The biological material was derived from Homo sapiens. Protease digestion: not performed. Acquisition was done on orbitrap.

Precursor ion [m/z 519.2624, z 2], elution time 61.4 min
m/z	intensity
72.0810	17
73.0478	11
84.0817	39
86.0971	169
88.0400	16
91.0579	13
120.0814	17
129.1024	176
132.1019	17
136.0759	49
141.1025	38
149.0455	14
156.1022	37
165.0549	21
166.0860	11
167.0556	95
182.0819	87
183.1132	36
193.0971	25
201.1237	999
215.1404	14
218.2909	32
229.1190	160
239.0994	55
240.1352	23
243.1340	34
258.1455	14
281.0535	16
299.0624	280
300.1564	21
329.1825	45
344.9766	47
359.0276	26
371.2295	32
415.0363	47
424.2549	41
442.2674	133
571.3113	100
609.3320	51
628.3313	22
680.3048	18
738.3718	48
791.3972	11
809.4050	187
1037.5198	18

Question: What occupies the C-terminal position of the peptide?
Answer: That is tyrosine (Y).

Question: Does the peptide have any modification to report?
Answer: No, none.

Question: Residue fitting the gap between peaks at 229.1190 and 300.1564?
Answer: The spacing of 71.0374 matches alanine (A), whose residue mass is 71.0371.

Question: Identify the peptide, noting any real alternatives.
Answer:
* DIAEKIEGY (confidence 0.95)

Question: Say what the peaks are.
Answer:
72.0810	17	?
73.0478	11	?
84.0817	39	Imm-K-NH3
86.0971	169	Imm-L/I
88.0400	16	a1
91.0579	13	?
120.0814	17	?
129.1024	176	?
132.1019	17	?
136.0759	49	Imm-Y
141.1025	38	?
149.0455	14	?
156.1022	37	?
165.0549	21	?
166.0860	11	?
167.0556	95	?
182.0819	87	y1
183.1132	36	?
193.0971	25	?
201.1237	999	a2
215.1404	14	int IE-CO
218.2909	32	?
229.1190	160	b2
239.0994	55	y2
240.1352	23	int EK-H2O
243.1340	34	int IE
258.1455	14	int EK
281.0535	16	?
299.0624	280	?
300.1564	21	b3
329.1825	45	int AEK
344.9766	47	?
359.0276	26	?
371.2295	32	int EKI
415.0363	47	?
424.2549	41	?
442.2674	133	int IAEK
571.3113	100	?
609.3320	51	y5
628.3313	22	?
680.3048	18	?
738.3718	48	y6
791.3972	11	y7-H2O
809.4050	187	y7
1037.5198	18	precursor

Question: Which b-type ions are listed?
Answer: b2 and b3.

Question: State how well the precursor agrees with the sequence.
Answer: The deviation from the calculated m/z of 519.2611 is +2.5 ppm.

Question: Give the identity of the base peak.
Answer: The peak at m/z 201.1237 is a2: the first 2 residues (DI), charge 1+, minus CO.

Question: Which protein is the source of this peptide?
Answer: Katanin p60 ATPase-containing subunit A-like 1 (KATNAL1, Q9BW62), residues 407 to 415.